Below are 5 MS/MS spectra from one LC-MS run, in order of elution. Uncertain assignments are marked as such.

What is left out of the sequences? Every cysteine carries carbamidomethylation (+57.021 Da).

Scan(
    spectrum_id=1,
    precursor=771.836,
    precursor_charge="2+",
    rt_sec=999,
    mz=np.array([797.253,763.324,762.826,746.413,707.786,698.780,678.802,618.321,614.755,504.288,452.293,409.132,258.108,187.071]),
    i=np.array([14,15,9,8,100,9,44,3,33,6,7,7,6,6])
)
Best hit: ADAEGESDLENSRK plus a sodium ion in place of a proton (+21.982 Da), site not determined
Estimated confidence: toss-up
Labelled peaks: 187.071 = b2; 258.108 = b3; 409.132 = b4; 504.288 = y4; 678.802 = y12 2+; 698.780 = b13 2+; 746.413 = y6; 762.826 = precursor-H2O 2+; 763.324 = precursor-NH3 2+; 797.253 = b8

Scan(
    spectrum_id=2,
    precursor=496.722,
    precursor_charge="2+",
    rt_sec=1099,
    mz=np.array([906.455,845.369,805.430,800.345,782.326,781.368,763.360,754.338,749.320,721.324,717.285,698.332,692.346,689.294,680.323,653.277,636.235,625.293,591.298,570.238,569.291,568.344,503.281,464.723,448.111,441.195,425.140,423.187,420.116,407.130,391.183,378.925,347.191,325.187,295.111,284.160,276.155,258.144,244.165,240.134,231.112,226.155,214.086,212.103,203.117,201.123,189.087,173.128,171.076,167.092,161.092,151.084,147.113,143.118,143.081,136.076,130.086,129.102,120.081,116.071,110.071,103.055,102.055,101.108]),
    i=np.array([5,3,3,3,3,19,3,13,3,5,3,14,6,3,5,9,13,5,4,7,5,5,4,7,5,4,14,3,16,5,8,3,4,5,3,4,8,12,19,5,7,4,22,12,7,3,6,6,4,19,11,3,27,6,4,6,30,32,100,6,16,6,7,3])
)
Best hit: FM(ox)ETVAEK + a sodium ion in place of a proton (+21.982 Da) (site open)
Estimated confidence: very likely
Protein match: Clusterin (CLU, Q29482); Protein's organism: Equus caballus
Labelled peaks: 101.108 = imm. K; 102.055 = imm. E; 120.081 = imm. F; 129.102 = y1-H2O; 130.086 = y1-NH3; 147.113 = y1; 231.112 = b2-CH4SO; 258.144 = y2-H2O; 276.155 = y2; 295.111 = b2; 347.191 = y3; 423.187 = y7 2+; 464.723 = precursor-CH4SO 2+; 680.323 = y6-H2O; 689.294 = a6; 698.332 = y6; 717.285 = b6; 781.368 = y7-CH4SO; 782.326 = b7-CH4SO; 845.369 = y7

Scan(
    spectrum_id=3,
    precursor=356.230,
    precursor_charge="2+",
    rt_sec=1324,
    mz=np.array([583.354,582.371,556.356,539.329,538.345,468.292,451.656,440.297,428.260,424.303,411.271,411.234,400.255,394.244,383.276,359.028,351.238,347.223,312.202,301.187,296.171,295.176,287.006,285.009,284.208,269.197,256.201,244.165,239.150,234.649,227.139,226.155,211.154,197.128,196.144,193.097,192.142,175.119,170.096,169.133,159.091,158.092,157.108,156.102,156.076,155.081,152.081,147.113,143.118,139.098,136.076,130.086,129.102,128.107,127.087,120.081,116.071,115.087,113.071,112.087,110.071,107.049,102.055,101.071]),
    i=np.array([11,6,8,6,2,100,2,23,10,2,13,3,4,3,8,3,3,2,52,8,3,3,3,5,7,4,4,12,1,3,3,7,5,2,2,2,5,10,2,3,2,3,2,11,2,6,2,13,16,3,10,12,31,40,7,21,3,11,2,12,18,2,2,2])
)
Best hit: PKGGKPK
Estimated confidence: likely
Labelled peaks: 129.102 = y1-H2O; 130.086 = y1-NH3; 147.113 = y1; 226.155 = b2; 227.139 = y2-NH3; 234.649 = b5 2+; 244.165 = y2; 347.223 = precursor-H2O 2+; 411.271 = y4-H2O; 440.297 = a5; 468.292 = b5

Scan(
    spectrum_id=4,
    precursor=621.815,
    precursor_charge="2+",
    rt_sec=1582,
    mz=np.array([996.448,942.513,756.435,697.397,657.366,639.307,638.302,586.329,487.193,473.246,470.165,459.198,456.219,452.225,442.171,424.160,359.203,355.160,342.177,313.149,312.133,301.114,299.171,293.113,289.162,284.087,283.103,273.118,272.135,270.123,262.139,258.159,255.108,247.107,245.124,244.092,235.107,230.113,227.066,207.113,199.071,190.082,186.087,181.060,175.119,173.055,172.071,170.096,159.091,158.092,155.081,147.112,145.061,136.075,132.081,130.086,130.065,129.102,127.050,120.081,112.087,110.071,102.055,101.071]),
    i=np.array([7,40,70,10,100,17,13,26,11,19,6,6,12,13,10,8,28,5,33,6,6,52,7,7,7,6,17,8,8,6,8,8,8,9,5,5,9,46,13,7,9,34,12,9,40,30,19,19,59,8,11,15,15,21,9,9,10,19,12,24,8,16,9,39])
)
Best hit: N(deam)GQWVALNPSR
Estimated confidence: very likely
Protein match: Complement factor H (CFH, F7E3H8); Protein's organism: Equus caballus
Labelled peaks: 101.071 = imm. Q; 112.087 = imm. R-NH3; 145.061 = a2; 158.092 = y1-NH3; 159.091 = imm. W; 173.055 = b2; 175.119 = y1; 186.087 = internal GQ; 245.124 = y2-NH3; 273.118 = a3; 283.103 = b3-H2O; 284.087 = b3-NH3; 299.171 = internal ALN; 301.114 = b3; 342.177 = y3-NH3; 359.203 = y3; 456.219 = y4-NH3; 459.198 = a4; 470.165 = b4-NH3; 473.246 = y4; 487.193 = b4; 586.329 = y5; 657.366 = y6; 756.435 = y7; 942.513 = y8

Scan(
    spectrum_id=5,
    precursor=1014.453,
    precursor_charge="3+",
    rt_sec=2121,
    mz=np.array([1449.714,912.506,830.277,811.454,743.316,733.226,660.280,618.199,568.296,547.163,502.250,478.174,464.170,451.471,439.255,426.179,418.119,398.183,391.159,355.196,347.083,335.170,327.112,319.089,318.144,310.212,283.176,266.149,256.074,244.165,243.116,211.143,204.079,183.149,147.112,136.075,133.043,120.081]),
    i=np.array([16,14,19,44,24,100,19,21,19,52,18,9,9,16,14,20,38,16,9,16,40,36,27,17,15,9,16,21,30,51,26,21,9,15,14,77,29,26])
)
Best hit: (+26)-CCAEADPPACYATVFDQFTPLVEEPK
Estimated confidence: toss-up
Labelled peaks: 120.081 = imm. F; 133.043 = imm. C(cam); 136.075 = imm. Y; 147.112 = y1; 183.149 = internal PL-CO; 211.143 = internal PL; 243.116 = y4-NH3 2+; 244.165 = y2; 266.149 = internal PPA; 310.212 = internal PLV; 319.089 = a2; 347.083 = b2; 355.196 = y3-H2O; 391.159 = internal FDQ; 418.119 = b3; 426.179 = internal PPAC; 439.255 = internal PLVE; 502.250 = y4; 547.163 = b4; 568.296 = internal PLVEE; 618.199 = b5; 660.280 = internal PPACYA; 733.226 = b6; 811.454 = y7; 830.277 = b7; 912.506 = y8; 1449.714 = y12

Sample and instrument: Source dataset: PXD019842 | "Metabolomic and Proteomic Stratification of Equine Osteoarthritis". The sample derives from Equus caballus. Recorded for this sample: material: synovial fluid; extract: ProteoMiner depleted. Protein digestion was performed with trypsin. Instrument used: Q Exactive.